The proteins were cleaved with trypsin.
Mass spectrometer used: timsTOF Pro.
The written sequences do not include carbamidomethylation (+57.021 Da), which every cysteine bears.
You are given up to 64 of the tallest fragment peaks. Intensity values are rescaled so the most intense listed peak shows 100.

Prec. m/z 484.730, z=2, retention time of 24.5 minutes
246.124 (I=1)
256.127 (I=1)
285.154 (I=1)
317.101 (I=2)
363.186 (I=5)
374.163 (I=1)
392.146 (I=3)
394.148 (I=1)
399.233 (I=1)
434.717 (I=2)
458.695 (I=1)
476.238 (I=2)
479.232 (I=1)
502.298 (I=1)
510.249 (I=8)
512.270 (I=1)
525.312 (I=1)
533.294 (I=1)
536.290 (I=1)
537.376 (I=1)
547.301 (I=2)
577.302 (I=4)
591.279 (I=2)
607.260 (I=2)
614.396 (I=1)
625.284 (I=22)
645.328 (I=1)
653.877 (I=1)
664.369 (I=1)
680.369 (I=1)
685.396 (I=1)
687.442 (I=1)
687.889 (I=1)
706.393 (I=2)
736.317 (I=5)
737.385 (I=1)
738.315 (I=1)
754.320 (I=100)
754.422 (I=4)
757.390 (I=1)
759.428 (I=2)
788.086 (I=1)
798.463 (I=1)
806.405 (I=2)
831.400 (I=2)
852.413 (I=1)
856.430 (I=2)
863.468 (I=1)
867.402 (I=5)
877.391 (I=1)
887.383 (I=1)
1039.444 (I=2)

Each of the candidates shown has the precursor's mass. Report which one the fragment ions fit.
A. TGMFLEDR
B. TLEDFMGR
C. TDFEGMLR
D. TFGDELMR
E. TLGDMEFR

Answer B: TLEDFMGR. The number of matched b and y ions is 1 for A, 5 for B, 1 for C, 1 for D and 2 for E.

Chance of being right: 0.99
Annotated peaks: y3 363.19, internal-EDF 392.15, y4 510.25, y5-H2O 607.26, y5 625.28, y6-H2O 736.32, y6 754.32, y7 867.40